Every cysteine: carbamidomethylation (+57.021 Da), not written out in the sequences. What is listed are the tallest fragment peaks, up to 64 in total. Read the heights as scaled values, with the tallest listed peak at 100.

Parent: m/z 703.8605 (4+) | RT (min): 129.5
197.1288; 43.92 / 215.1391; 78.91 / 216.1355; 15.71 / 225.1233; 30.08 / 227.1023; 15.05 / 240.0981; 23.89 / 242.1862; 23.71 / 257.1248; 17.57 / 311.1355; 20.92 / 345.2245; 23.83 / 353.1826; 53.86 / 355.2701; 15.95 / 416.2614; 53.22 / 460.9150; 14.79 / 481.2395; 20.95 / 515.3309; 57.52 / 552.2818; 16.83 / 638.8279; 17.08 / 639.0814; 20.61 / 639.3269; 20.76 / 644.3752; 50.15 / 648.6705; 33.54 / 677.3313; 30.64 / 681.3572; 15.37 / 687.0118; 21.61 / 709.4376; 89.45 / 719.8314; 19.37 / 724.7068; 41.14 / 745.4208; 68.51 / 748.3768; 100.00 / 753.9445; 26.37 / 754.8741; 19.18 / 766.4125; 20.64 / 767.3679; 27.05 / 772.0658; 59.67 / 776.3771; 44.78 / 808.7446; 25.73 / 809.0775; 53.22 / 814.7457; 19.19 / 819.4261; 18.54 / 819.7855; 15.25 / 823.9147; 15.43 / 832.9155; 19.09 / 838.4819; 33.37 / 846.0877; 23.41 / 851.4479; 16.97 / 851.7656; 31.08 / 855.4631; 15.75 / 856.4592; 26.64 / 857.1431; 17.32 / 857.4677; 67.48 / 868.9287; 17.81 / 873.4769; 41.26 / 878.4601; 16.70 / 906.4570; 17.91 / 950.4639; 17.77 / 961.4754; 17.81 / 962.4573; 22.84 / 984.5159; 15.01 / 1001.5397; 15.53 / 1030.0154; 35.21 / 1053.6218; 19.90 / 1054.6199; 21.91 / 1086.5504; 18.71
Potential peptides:
- ELQQAALDTSPFVLIFQQTEVAGLR + a calcium ion in place of two protons (+37.947 Da) (site open) - 40%
Measured neutral mass: 2811.413 Da
Ion assignments: a2 215.1391; b2-H2O 225.1233; y3 345.2245; b3-H2O 353.1826; y4 416.2614; b4-H2O 481.2395; y5 515.3309; b5-H2O 552.2818; y6 644.3752; y7 745.4208; y8-H2O 855.4631; y8-NH3 856.4592; y8 873.4769; y9-NH3 984.5159; y9 1001.5397; y18++ 1030.0154; y19++ 1086.5504

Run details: The proteins underwent trypsin digestion. Instrument = Q Exactive.